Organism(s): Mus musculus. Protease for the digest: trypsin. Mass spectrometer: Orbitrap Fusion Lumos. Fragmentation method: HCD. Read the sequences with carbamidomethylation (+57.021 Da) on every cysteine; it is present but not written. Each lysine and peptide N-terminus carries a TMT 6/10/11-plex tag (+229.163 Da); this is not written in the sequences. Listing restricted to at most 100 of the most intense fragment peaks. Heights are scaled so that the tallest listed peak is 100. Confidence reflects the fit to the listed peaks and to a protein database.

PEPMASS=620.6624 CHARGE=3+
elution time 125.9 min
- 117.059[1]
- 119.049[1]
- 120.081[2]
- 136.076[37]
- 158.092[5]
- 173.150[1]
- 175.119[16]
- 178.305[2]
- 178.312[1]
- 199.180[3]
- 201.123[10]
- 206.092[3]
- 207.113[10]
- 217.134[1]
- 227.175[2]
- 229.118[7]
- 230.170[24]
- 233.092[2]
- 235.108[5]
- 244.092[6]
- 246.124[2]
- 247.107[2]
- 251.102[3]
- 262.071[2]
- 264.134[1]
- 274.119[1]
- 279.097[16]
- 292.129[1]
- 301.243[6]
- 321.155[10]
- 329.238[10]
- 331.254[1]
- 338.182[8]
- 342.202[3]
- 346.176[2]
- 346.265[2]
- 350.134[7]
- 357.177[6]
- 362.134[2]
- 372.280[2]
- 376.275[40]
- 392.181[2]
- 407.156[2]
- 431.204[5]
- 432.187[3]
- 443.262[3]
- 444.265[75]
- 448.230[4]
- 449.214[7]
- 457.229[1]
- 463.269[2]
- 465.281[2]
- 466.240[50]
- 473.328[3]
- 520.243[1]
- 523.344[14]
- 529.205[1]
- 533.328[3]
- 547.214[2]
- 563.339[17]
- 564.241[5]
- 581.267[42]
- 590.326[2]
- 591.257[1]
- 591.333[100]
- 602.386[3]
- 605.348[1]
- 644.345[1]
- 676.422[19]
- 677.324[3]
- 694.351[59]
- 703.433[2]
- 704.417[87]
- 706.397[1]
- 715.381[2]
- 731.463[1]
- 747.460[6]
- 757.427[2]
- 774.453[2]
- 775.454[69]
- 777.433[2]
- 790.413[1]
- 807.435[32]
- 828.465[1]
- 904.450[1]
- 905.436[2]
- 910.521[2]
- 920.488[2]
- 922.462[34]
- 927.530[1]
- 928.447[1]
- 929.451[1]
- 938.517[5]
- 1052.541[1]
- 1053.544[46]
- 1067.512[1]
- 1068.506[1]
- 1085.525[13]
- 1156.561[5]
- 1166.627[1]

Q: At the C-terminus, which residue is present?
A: That is arginine (R).

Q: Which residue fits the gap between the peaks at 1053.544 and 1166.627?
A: The spacing of 113.083 matches leucine or isoleucine (L/I), whose residue mass is 113.084.

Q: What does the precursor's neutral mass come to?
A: 1858.965 Da. Working: subtract the proton mass 1.00728 from the m/z, then multiply by 3.

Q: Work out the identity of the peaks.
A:
175.119  y1+
338.182  y2+
466.240  y3+
581.267  y4+
694.351  y5+
807.435  y6+
922.462  y7+
1085.525  y8+
1156.561  y9+
329.238  b1+
444.265  b2+
591.333  b3+
704.417  b4+
775.454  b5+
938.517  b6+
1053.544  b7+
1166.627  b8+
158.092  y1-NH3+
321.155  y2-NH3+
448.230  y3-H2O+
449.214  y3-NH3+
564.241  y4-NH3+
677.324  y5-NH3+
790.413  y6-NH3+
904.450  y7-H2O+
905.436  y7-NH3+
1067.512  y8-H2O+
1068.506  y8-NH3+
301.243  a1+
563.339  a3+
676.422  a4+
747.460  a5+
910.521  a6+
199.180  internal IL-CO
201.123  internal DI-CO
207.113  internal AY-CO
227.175  internal IL
229.118  internal DI
235.108  internal AY
244.092  internal DQ
251.102  internal YD-CO
264.134  internal QY-CO
279.097  internal YD
292.129  internal QY
342.202  internal DIL
350.134  internal AYD
357.177  internal LDQ
392.181  internal YDI
407.156  internal DQY
457.229  internal DILD
520.243  internal LDQY
120.081  Imm-F
136.076  Imm-Y
230.170  intact tag

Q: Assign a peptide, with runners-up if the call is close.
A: VDFLAYDILDQYR
Confidence in the match: 0.99
Next best: none found